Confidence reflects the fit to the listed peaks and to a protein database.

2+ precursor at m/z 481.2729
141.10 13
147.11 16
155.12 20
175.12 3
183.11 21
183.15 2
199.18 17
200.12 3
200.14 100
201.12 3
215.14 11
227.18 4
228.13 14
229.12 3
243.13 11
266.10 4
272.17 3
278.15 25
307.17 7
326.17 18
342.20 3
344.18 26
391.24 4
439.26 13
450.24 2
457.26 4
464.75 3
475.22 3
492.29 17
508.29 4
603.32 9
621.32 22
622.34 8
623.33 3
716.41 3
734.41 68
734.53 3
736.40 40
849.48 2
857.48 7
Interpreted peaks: 147.11 y1 +K, 278.15 y2 +M, 391.24 y3 +L, 492.29 y4 +T, 621.32 y5 +E, 734.41 y6 +L, 228.13 b2 +NI, 603.32 y5-H2O, 716.41 y6-H2O, 200.14 a2, 215.14 internal TL, 243.13 internal LE, 326.17 internal LET-H2O, 344.18 internal LET, 457.26 internal ILET, 475.22 internal ETLM
Likeliest peptide: NILETLMK, probability 99%
Modifications: none | Formula: C42H76N10O13S | Matched intensity: 65% | Bonds covered: 6 of 7 | Protein match: Transglycosylase SLT domain-containing protein (B9G79_09900, A0A1Z3NDD7) | Protein positions: 194-201 | Measured neutral mass: 960.531 Da | Order not shown by the fragments: N1-I2
Looks chimeric with: LIDLFVSR, charge 2, m/z 481.79; its peaks: 175.12 y1, 227.18 b2, 342.20 b3, 508.29 y4, 736.40 y6, 849.48 y7

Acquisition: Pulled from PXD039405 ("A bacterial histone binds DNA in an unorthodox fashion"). Sample details: organism: Bdellovibrio bacteriovorus; material: cells; extract: whole cell extract; method: Q Exactive, HCD, 120 min gradient. Protein cleavage by trypsin. Fragment ions were generated by HCD.